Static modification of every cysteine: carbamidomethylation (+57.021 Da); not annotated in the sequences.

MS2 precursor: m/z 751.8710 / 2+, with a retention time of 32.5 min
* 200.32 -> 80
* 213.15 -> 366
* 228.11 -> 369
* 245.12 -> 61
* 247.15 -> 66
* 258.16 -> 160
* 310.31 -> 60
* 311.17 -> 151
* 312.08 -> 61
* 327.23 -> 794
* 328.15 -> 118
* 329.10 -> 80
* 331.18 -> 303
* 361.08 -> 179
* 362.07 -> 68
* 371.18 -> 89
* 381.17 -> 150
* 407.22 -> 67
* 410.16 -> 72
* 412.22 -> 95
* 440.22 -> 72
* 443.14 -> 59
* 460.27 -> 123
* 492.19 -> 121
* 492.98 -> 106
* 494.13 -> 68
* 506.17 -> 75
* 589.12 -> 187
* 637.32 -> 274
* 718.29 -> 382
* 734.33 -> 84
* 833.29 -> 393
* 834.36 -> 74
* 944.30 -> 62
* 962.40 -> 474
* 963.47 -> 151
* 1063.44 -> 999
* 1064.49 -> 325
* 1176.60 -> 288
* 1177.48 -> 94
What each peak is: y3 +GVR = 331.18, y4 +E = 460.27, y6 +EE = 718.29, y7 +D = 833.29, y8 +E = 962.40, y9 +T = 1063.44, y10 +L = 1176.60, b2 +VI = 213.15, b3 +N = 327.23, b4 +L = 440.22, y4-NH3 = 443.14, y8-H2O = 944.30, b3-NH3 = 310.31, a4 = 412.22, y5 or y10^2 = 589.12, y7 13C = 834.36, y8 13C = 963.47, y9 13C = 1064.49, y10 13C = 1177.48
Suggested sequence: VINLTEDEEEGVR (prob. 99%)
Modifications: none
Chemical formula: C62H103N17O26
Monoisotopic mass: 1501.7260 Da
Error: +1.0 ppm
Share of listed intensity explained: 68%
Cleavages seen: 8 of 12
Neutral mass: 1501.727 Da

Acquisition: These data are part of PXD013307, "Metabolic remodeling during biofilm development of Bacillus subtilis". Sample species: Bacillus subtilis subsp. subtilis NCIB 3610 = ATCC 6051 = DSM 10. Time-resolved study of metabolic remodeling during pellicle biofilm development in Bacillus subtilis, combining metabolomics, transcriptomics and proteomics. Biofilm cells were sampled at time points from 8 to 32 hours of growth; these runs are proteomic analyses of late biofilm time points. Sample details: strain: NCIB 3610; material: pellicle biofilm cells; time: 28 h. Protease for the digest: trypsin. Peptide fragmentation: HCD. Expect fragment mass errors of up to 0.5 m/z.